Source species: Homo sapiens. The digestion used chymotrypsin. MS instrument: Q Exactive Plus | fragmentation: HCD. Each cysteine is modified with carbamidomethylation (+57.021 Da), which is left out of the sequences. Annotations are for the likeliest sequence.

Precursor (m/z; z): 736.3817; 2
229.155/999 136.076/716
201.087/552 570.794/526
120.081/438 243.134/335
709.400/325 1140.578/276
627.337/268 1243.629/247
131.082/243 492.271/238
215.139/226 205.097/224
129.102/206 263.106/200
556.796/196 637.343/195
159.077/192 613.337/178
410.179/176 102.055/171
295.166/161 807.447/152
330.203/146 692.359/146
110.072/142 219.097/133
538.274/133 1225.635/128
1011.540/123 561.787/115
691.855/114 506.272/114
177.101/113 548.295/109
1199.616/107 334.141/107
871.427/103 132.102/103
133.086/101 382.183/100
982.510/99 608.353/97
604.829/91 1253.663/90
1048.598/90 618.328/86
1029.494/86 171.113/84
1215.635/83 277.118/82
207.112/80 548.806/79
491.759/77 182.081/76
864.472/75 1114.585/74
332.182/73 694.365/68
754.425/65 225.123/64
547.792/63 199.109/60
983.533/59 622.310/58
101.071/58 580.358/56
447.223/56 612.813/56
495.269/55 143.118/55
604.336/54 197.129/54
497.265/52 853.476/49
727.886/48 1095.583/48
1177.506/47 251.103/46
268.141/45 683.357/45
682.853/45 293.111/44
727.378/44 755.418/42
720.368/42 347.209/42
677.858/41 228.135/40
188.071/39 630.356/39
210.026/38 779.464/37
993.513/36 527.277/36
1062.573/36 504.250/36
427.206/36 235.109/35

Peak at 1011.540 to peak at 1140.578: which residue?
Gap: 129.038 | Match: glutamate (E) | Residue mass: 129.043

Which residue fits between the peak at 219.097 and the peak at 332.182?
The two peaks differ by 113.085; this matches leucine or isoleucine (L/I), residue mass 113.084.

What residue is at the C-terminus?
Alanine, A.

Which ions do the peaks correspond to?
102.06 -> immonium E, 110.07 -> immonium H, 120.08 -> immonium F, 131.08 -> a2+, 159.08 -> b2+, 201.09 -> y2-H2O+, 219.10 -> y2+, 228.14 -> int. GLG, 332.18 -> y3+, 334.14 -> int. GFE, 382.18 -> a5+, 410.18 -> b5+, 447.22 -> int. LGFE, 497.27 -> b11-H2O++, 506.27 -> b11++, 538.27 -> b6+, 561.79 -> b12-H2O++, 570.79 -> b12++, 618.33 -> b13-H2O++, 627.34 -> b13++, 637.34 -> b7+, 682.85 -> b14-H2O++, 683.36 -> b14-H2O++ M+1, 691.86 -> b14++, 692.36 -> b14++ M+1, 694.37 -> b8+, 727.38 -> precursor-H2O++, 727.89 -> precursor-H2O++ M+1, 807.45 -> b9+, 864.47 -> b10+, 1011.54 -> b11+, 1062.57 -> y10+, 1140.58 -> b12+, 1253.66 -> b13+

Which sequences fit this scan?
{"SAGGHKVGLGFELEA": "99%"}